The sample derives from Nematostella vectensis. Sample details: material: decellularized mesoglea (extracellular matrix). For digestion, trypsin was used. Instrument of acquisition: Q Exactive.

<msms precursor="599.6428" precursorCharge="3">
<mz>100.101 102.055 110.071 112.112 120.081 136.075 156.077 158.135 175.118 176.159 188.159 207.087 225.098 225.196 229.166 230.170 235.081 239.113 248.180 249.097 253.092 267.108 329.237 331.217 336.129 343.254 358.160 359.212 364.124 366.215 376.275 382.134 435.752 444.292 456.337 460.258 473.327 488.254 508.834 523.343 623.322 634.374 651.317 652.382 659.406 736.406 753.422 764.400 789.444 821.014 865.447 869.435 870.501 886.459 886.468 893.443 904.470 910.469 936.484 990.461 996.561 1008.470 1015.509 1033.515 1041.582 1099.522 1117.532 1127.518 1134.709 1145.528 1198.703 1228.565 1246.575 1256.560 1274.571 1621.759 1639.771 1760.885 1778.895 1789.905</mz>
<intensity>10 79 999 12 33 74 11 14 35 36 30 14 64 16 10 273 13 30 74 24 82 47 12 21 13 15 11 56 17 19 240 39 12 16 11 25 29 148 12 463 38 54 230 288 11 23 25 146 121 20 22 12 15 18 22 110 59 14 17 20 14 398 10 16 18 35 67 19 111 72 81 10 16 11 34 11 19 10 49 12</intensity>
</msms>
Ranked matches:
1. [+229.1629]-EEYLEDHEFK[+229.1629] - near certain
Molecular formula: C76[13C]8H123N15[15N]2O26; Precursor error: +1.7 ppm; Bond coverage: 9 of 9; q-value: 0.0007; Source protein: HP domain-containing protein (NEMVEDRAFT_v1g203827, A7RY13); Neutral mass: 1795.907 Da
Labelled peaks: 102.055 imm E, 110.071 imm H, 120.081 imm F, 136.075 imm Y, 225.098 internal DH-CO, 230.170 whole tag, 239.113 internal HE-CO, 249.097 internal HE-H2O, 253.092 internal DH, 267.108 internal HE, 331.217 a1, 358.160 internal LED, 359.212 b1, 364.124 internal EDH-H2O, 376.275 y1, 382.134 internal EDH, 460.258 a2, 488.254 b2, 523.343 y2, 623.322 a3, 634.374 y3-H2O, 651.317 b3, 652.382 y3, 736.406 a4, 764.400 b4, 789.444 y4, 865.447 a5, 886.459 y5-H2O, 893.443 b5, 904.470 y5, 990.461 b6-H2O, 1008.470 b6, 1015.509 y6-H2O, 1033.515 y6, 1117.532 a7, 1127.518 b7-H2O, 1145.528 b7, 1246.575 a8, 1256.560 b8-H2O, 1274.571 b8